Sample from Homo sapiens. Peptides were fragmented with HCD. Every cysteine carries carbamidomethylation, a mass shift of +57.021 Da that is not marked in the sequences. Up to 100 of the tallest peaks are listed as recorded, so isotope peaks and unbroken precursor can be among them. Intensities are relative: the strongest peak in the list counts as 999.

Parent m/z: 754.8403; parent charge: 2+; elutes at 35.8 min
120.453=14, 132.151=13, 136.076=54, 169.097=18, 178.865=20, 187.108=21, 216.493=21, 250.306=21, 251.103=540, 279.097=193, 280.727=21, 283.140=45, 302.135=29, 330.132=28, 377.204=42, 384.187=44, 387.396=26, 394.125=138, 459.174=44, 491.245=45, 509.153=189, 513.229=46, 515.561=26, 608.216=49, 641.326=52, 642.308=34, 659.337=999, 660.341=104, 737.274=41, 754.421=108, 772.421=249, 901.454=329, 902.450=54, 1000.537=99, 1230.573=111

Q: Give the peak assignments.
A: [(377.204, "y3"), (491.245, "y4"), (659.337, "y6"), (772.421, "y7"), (901.454, "y8"), (1000.537, "y9"), (1230.573, "y11"), (279.097, "b2"), (394.125, "b3"), (509.153, "b4"), (608.216, "b5"), (737.274, "b6"), (641.326, "y6-18"), (642.308, "y6-17"), (251.103, "a2"), (169.097, "internal PA"), (283.140, "internal PAN"), (330.132, "internal DDV"), (384.187, "internal PANT"), (459.174, "internal DDVE"), (513.229, "internal PANTE"), (136.076, "imm Y"), (660.341, "y6 iso1"), (902.450, "y8 iso1")]

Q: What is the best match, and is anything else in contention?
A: DYDDVEIPANTEK (confidence 99%)

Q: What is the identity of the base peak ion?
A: m/z 659.337 is due to y6, that is, the last 6 residues (PANTEK), charge 1+.